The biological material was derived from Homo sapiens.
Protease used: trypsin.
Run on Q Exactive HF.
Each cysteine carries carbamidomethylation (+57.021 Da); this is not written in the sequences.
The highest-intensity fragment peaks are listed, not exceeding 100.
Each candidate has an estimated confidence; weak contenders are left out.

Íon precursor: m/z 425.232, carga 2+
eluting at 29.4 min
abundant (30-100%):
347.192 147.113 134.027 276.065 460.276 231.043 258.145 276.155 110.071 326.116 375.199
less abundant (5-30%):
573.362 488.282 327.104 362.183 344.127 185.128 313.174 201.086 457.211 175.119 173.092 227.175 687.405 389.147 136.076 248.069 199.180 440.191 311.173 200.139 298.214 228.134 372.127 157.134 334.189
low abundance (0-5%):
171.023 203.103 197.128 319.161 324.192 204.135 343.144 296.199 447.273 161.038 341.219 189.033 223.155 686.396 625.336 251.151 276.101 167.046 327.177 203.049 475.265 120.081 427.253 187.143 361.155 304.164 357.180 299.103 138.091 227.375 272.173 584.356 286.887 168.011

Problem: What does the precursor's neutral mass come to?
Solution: By the relation M = (m/z − 1.00728) × 2, M is 848.449 Da.

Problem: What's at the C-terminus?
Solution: That is arginine (R).

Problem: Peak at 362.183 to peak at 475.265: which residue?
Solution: Between the peaks lies a gap of 113.082, matching leucine or isoleucine (L/I), for which the residue mass is 113.084.

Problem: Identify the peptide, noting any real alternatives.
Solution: (pyro)-QLHIAER, probability 98%

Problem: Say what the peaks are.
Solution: 110.071 (imm. H), 175.119 (y1), 197.128 (a2), 304.164 (y2), 313.174 (y5^2), 334.189 (a3), 362.183 (b3), 375.199 (y3), 447.273 (a4), 475.265 (b4), 488.282 (y4), 625.336 (y5)